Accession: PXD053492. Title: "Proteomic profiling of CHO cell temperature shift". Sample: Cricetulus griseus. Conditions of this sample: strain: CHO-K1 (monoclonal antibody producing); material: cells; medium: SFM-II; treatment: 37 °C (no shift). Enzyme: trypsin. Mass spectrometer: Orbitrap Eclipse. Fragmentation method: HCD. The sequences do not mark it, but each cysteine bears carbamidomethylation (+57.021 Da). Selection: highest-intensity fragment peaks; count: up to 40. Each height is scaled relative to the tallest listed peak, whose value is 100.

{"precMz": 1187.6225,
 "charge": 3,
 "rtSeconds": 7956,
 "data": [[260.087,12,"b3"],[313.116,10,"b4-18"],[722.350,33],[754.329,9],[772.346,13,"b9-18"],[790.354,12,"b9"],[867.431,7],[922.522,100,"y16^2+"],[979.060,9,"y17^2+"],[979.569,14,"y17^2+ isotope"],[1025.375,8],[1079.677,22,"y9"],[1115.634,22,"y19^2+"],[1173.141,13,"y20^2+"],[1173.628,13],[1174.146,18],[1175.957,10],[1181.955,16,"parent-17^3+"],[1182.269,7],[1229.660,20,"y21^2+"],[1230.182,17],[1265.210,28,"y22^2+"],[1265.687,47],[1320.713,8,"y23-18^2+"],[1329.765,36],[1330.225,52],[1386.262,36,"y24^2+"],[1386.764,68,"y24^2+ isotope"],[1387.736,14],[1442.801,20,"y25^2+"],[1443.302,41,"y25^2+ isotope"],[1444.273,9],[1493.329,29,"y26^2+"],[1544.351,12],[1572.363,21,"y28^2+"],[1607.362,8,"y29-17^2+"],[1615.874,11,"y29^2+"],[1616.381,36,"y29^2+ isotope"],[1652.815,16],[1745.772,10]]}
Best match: DGSASGTTLLEALDCILPPTRPTDKPLRLPLQD
Certainty: 90%
Modified residues: only the fixed ones
Molecular formula: C154H258N42O52S
Mass error: -2.8 ppm
Explained intensity: 64%
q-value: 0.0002
Measured neutral mass: 3559.846 Da